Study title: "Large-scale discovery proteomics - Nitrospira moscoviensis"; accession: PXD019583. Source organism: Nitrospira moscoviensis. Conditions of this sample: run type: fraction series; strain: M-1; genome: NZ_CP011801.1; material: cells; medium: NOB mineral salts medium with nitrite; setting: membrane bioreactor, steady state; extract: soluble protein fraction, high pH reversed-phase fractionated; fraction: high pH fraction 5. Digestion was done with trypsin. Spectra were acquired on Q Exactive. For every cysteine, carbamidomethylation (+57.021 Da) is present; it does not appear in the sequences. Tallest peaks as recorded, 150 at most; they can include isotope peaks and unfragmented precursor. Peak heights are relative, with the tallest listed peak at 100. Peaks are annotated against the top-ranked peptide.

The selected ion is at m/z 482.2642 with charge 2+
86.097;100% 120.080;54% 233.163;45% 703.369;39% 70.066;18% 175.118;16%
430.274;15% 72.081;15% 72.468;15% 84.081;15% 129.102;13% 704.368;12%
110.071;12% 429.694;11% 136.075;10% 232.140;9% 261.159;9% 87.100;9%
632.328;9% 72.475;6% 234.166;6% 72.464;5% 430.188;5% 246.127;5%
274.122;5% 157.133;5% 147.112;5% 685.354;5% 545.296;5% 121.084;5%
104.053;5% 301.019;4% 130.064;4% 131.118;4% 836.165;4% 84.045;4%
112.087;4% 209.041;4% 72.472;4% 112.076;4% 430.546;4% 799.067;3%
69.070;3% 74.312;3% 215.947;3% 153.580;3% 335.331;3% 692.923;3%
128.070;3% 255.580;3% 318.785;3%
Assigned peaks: 175.118 = y1; 430.274 = y4; 545.296 = y5; 632.328 = y6; 703.369 = y7; 261.159 = b2; 685.354 = y7-H2O; 233.163 = a2; 86.097 = imm L/I; 112.087 = imm R-NH3; 120.080 = imm F; 87.100 = imm L/I+i; 121.084 = imm F+i; 234.166 = a2+i; 704.368 = y7+i
Candidates, best first:
#1 FIASDLAAR: near certain
Elemental formula: C43H70N12O13 | Monoisotopic mass: 962.5185 Da | Explained intensity: 59% | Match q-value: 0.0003 | Protein: Lipoprotein (NITMOv2_4581, A0A0K2GJC6) | Neutral mass: 962.514 Da | Residues the ladder does not order: F1-I2, L6-A8